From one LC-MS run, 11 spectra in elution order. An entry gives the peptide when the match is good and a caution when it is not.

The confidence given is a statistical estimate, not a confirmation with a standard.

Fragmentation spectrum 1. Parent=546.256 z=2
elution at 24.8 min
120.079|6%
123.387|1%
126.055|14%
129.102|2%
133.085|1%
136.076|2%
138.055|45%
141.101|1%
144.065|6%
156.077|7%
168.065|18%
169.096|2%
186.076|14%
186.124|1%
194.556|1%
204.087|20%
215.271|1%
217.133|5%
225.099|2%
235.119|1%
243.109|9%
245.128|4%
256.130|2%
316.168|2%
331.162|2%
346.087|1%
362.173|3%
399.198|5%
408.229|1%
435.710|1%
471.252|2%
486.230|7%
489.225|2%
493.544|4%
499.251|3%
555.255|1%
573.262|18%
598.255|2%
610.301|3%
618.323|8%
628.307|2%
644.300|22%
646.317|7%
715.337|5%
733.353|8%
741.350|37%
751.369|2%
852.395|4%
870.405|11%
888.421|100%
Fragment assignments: no ion series assigned
Match: none found

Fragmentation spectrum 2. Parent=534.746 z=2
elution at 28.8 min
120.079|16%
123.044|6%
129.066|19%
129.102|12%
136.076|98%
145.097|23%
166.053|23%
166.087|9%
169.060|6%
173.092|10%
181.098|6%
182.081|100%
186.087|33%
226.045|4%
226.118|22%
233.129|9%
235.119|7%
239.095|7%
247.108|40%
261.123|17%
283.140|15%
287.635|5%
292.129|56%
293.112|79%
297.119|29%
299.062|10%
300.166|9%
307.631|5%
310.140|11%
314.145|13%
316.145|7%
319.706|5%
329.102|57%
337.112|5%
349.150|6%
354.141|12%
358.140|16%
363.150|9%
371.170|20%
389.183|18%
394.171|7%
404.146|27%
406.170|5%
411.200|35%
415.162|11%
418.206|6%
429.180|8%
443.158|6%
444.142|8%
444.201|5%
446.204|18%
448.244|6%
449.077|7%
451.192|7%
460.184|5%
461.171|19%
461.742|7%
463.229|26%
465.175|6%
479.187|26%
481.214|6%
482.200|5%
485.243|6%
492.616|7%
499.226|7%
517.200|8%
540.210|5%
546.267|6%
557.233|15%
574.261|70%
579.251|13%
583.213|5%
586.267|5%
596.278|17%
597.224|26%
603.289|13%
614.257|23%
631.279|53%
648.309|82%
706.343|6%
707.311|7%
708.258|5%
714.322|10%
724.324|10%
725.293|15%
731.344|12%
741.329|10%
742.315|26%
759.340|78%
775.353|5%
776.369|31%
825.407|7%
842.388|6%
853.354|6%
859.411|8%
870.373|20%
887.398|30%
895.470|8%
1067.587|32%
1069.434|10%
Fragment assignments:
ion	m/z
y(1)	182.081
y(2)	310.140
b(2)	261.123
b(3)	389.183
b(4)	446.204
b(5)	574.261
b(6)	631.279
b(7)	759.340
b(8)	887.398
y(2)-H2O	292.129
y(2)-NH3	293.112
b(3)-H2O	371.170
b(4)-NH3	429.180
b(5)-NH3	557.233
b(6)-NH3	614.257
b(7)-H2O	741.329
b(7)-NH3	742.315
b(8)-NH3	870.373
a(2)	233.129
a(4)	418.206
a(5)	546.267
a(6)	603.289
a(7)	731.344
a(8)	859.411
internal PQG	283.140
internal QGQ	314.145
internal PQGQ	411.200
internal PQGQGQ	596.278
immonium Y	136.076
Match: YPQGQGQQY - more likely than not, 80% / PYQGQGQQY - less likely, 15%
The order of two neighbouring residues is in doubt.

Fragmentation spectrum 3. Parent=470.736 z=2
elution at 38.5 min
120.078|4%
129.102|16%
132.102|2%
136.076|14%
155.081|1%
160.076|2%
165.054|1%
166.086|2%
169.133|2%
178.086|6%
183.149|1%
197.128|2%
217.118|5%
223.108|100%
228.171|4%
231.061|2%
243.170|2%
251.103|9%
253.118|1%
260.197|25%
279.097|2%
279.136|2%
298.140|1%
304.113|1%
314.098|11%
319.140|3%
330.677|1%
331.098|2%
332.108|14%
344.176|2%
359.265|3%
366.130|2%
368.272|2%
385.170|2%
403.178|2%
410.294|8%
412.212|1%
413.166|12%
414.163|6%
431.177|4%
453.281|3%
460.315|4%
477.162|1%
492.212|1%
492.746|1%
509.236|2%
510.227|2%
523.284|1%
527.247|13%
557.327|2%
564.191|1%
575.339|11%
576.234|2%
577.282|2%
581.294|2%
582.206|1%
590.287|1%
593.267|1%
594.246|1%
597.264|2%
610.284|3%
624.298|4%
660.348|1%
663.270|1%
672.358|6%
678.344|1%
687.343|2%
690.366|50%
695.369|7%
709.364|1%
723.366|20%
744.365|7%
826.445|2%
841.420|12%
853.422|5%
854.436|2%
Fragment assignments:
ion	m/z
y(1)	132.102
y(2)	260.197
y(3)	359.265
y(4)	460.315
y(5)	575.339
y(6)	690.366
y(7)	853.422
b(2)	251.103
b(3)	366.130
b(5)	582.206
y(2)-NH3	243.170
y(5)-H2O	557.327
y(6)-H2O	672.358
b(5)-H2O	564.191
a(2)	223.108
internal VK	228.171
internal DD	231.061
internal YD	279.097
internal DDT-H2O	314.098
internal DDT	332.108
internal DDTV	431.177
immonium Y	136.076
Match: SYDDTVKL - almost certain, 99%

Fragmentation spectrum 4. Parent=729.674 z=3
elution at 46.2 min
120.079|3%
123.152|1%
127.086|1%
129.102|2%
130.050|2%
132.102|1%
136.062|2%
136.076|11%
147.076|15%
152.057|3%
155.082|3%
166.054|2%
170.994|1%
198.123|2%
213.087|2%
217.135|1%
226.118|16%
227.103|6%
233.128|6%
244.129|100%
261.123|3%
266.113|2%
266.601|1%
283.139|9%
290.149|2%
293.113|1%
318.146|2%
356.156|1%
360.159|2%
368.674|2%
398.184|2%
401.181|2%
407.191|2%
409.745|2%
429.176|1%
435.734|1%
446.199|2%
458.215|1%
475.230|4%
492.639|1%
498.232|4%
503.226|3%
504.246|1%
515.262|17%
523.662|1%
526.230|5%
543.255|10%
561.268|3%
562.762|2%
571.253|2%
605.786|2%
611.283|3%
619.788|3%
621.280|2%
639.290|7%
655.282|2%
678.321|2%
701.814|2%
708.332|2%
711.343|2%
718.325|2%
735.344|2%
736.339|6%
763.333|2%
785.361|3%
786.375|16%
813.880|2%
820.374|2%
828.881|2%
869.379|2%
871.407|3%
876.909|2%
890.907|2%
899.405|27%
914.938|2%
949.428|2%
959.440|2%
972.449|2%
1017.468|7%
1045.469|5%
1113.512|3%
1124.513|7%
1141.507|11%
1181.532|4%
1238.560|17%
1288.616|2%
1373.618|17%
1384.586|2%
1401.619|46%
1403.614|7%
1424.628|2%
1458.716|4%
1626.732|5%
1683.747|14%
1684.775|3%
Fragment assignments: no ion series assigned
Match: not identified

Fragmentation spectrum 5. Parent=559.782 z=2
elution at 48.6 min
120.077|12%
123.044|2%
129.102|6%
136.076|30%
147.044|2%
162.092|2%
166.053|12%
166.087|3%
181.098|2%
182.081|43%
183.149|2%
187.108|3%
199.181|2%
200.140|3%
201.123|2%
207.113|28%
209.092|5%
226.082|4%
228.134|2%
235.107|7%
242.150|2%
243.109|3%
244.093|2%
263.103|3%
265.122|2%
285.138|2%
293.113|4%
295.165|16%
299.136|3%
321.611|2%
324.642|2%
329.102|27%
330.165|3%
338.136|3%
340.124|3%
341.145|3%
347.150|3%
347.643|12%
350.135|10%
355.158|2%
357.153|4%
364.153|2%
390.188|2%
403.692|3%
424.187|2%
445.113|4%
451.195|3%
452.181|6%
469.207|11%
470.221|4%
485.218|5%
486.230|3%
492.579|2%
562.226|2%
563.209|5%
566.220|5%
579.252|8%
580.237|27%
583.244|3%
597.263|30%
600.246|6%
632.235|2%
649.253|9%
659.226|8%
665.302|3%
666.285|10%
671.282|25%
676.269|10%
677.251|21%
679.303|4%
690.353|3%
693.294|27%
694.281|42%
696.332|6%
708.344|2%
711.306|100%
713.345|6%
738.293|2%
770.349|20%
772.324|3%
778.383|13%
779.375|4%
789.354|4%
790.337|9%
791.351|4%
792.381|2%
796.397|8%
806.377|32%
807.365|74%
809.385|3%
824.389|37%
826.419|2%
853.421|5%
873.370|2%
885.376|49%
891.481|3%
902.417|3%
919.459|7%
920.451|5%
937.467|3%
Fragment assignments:
ion	m/z
y(1)	182.081
y(2)	295.165
b(3)	355.158
b(4)	469.207
b(5)	597.263
b(6)	711.306
b(7)	824.389
b(8)	937.467
b(2)-NH3	209.092
b(3)-NH3	338.136
b(4)-H2O	451.195
b(4)-NH3	452.181
b(5)-H2O	579.252
b(5)-NH3	580.237
b(6)-H2O	693.294
b(6)-NH3	694.281
b(7)-H2O	806.377
b(7)-NH3	807.365
b(8)-H2O	919.459
b(8)-NH3	920.451
a(7)	796.397
internal NL-CO	200.140
internal EN-H2O	226.082
internal NL	228.134
internal NQ	243.109
internal EN	244.093
internal PEN	341.145
internal NQN	357.153
internal PENQN	583.244
internal PENQNL	696.332
immonium Y	136.076
Match: QPENQNLLY - highly likely, 95%

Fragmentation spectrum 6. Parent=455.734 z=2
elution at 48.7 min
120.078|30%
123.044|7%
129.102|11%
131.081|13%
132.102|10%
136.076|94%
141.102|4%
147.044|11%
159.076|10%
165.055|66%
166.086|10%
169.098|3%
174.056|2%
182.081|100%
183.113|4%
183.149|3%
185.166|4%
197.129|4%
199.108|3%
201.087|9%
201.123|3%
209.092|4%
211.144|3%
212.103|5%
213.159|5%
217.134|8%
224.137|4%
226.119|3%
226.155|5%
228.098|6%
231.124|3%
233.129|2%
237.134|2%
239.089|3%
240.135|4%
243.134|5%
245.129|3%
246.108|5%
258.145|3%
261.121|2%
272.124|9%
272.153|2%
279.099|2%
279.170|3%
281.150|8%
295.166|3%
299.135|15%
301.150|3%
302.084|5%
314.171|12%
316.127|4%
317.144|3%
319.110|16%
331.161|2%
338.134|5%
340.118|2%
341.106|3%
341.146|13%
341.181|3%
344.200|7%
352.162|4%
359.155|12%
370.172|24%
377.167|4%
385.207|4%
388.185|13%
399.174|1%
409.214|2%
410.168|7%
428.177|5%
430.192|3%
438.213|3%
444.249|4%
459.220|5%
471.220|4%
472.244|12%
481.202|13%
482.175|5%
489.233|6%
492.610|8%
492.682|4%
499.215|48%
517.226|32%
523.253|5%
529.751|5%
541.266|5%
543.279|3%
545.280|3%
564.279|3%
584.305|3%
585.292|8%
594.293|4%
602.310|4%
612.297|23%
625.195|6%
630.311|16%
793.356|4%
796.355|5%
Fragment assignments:
ion	m/z
y(1)	182.081
y(2)	281.150
b(2)	159.076
b(3)	246.108
b(4)	317.144
b(5)	388.185
b(6)	517.226
b(7)	630.311
b(3)-H2O	228.098
b(4)-H2O	299.135
b(5)-H2O	370.172
b(6)-H2O	499.215
b(7)-H2O	612.297
a(2)	131.081
a(6)	489.233
internal LV-CO	185.166
internal AE	201.087
internal LV	213.159
internal EL	243.134
internal AAE	272.124
internal ASAA	301.150
internal AEL	314.171
internal SAAE	359.155
internal AAEL	385.207
immonium Y	136.076
Match: SASAAELVY - almost certain, 99%

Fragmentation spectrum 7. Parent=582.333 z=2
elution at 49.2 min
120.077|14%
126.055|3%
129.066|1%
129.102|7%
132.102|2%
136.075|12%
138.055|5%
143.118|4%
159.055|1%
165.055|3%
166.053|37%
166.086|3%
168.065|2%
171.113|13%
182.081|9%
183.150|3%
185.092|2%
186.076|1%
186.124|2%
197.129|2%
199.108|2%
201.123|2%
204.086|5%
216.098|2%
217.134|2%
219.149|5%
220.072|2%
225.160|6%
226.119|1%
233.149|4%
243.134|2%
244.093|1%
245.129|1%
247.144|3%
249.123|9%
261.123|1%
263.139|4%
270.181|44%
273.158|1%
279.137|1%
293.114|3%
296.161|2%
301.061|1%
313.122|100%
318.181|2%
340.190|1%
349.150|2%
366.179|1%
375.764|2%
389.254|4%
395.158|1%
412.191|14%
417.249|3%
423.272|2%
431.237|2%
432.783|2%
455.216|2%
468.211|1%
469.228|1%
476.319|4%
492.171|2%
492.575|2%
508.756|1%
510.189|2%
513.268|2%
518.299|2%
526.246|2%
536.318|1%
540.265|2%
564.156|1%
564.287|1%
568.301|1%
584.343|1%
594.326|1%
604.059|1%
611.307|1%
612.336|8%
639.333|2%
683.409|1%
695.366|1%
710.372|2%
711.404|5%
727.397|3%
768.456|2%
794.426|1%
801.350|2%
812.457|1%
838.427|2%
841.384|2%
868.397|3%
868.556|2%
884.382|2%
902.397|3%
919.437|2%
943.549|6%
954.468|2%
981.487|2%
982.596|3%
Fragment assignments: no ion series assigned
Match: no reliable match

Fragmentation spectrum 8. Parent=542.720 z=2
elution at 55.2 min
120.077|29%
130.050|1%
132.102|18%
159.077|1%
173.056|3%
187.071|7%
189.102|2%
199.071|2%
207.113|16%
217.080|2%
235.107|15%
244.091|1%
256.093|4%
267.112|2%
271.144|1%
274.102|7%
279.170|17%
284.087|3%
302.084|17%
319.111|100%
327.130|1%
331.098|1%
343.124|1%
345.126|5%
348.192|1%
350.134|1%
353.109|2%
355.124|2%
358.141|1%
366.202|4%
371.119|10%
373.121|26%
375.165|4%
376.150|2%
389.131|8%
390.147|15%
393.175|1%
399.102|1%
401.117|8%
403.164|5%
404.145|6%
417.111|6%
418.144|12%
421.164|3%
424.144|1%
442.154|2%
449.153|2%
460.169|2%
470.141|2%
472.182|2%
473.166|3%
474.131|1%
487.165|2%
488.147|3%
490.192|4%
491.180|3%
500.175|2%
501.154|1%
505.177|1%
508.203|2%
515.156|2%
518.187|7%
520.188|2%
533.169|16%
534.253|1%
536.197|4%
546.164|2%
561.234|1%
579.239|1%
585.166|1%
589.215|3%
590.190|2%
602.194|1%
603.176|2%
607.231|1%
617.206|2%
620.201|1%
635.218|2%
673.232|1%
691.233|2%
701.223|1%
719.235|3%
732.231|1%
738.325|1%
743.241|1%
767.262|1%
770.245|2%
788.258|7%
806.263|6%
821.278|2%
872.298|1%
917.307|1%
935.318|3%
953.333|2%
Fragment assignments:
ion	m/z
y(1)	132.102
y(2)	279.170
b(2)	173.056
b(5)	418.144
b(6)	533.169
b(7)	590.190
b(9)	806.263
b(10)	953.333
y(5)-H2O	534.253
b(6)-H2O	515.156
b(9)-H2O	788.258
b(10)-H2O	935.318
a(5)	390.147
Match: DGMGGDGSEFL - highly likely, 85% / DGMGGDGESFL - less likely, 10%
The order of two neighbouring residues is in doubt.

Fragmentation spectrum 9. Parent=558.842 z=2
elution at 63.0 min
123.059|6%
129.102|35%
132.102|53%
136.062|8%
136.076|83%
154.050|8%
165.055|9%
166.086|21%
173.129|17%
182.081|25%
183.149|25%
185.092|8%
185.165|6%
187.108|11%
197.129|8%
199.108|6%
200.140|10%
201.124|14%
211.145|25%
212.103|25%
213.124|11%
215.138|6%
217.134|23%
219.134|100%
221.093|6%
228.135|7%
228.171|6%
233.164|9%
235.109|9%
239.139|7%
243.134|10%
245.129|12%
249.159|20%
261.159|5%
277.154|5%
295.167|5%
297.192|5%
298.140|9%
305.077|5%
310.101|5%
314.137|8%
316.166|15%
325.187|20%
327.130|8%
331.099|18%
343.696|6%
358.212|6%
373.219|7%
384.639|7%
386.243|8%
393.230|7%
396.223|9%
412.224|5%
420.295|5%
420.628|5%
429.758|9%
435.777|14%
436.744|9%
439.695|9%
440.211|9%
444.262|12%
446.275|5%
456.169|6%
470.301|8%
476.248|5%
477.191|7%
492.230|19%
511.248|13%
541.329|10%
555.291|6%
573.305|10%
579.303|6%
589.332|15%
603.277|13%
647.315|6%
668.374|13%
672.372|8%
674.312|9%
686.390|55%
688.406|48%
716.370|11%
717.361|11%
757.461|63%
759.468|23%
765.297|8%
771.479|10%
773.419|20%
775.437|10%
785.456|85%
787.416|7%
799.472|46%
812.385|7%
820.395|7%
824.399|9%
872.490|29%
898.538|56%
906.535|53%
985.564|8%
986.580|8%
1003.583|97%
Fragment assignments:
ion	m/z
y(1)	132.102
y(2)	219.134
y(7)	759.468
y(8)	906.535
y(9)	1003.583
b(2)	211.145
b(3)	358.212
b(6)	686.390
b(6)++	343.696
b(7)	799.472
b(8)	898.538
b(9)	985.564
y(2)-H2O	201.124
b(6)-H2O	668.374
a(2)	183.149
a(7)	771.479
internal PFA	316.166
internal PFAK	444.262
internal KEIV	470.301
internal FAKE	476.248
internal PFAKE	573.305
Match: LPFAKEIVSL - highly likely, 95%

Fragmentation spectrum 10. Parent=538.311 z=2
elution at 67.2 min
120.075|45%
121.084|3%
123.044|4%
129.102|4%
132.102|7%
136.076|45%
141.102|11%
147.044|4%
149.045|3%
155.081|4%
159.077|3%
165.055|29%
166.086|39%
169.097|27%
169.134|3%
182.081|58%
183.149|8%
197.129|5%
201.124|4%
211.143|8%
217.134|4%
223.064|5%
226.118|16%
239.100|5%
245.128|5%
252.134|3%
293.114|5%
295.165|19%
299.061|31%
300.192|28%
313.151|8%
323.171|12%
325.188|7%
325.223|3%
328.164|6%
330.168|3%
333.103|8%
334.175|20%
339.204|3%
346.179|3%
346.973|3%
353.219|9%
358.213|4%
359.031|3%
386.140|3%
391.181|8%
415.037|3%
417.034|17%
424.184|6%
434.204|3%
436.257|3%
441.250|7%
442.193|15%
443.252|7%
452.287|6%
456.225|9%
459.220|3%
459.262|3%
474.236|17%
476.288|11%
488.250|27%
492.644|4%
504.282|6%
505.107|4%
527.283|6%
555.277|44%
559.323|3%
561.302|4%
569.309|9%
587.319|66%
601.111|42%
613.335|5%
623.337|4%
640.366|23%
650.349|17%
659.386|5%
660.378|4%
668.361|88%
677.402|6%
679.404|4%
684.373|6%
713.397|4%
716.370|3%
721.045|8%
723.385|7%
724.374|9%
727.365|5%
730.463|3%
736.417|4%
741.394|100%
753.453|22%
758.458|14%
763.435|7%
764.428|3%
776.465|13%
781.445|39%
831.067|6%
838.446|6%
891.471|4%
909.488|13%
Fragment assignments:
ion	m/z
y(1)	132.102
y(2)	295.165
b(2)	226.118
b(3)	313.151
b(4)	442.193
b(5)	555.277
b(6)	668.361
b(7)	781.445
b(4)-H2O	424.184
b(6)-H2O	650.349
b(7)-H2O	763.435
a(5)	527.283
a(6)	640.366
a(7)	753.453
internal SEL	330.168
internal SELI	443.252
immonium Y	136.076
Match: PQSELILYL - more likely than not, 80% / IPQSELILY - less likely, 10%
The evidence is split between these peptides.
Apparently also in the isolation window: LPFTQPGPAF/2 at m/z 537.79, with y(1) 166.086, b(2) 211.143, y(3) 334.175, b(3) 358.213, b(4) 459.262, y(5) 488.250, b(5) 587.319, b(6) 684.373, b(7) 741.394, b(8) 838.446, b(9) 909.488

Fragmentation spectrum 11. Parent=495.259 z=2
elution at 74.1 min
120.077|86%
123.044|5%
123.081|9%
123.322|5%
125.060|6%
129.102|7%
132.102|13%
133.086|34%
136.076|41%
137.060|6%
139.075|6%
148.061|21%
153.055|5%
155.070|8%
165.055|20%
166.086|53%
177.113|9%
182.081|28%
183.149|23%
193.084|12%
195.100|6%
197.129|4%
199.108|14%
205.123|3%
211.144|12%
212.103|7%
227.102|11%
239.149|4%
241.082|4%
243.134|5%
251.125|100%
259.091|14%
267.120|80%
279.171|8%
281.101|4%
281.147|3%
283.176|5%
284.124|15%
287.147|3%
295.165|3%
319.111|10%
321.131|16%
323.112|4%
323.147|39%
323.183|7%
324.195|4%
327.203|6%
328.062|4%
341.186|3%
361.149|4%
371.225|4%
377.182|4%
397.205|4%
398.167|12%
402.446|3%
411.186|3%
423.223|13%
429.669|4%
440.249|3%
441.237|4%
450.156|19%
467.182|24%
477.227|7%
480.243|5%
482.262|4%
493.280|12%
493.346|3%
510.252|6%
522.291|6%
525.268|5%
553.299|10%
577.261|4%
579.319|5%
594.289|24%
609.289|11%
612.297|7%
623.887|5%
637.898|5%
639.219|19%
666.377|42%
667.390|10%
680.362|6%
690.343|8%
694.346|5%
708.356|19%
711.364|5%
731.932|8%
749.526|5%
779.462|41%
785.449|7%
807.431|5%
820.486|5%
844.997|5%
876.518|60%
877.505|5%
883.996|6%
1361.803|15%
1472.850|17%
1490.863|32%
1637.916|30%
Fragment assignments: no ion series assigned
Match: no reliable match

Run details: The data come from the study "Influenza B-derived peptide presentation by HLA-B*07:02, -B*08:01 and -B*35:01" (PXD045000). The sample under study is from Homo sapiens. Recorded for this sample: strain: C1R.B*35:01; material: B-lymphoblastoid cells; genotype: transfected with HLA-B*35:01; treatment: uninfected; extract: HLA class I peptides immunopurified with W6/32 antibody; fraction: pool 5. Protease digestion: not performed. Measurements were performed with Q Exactive as the instrument.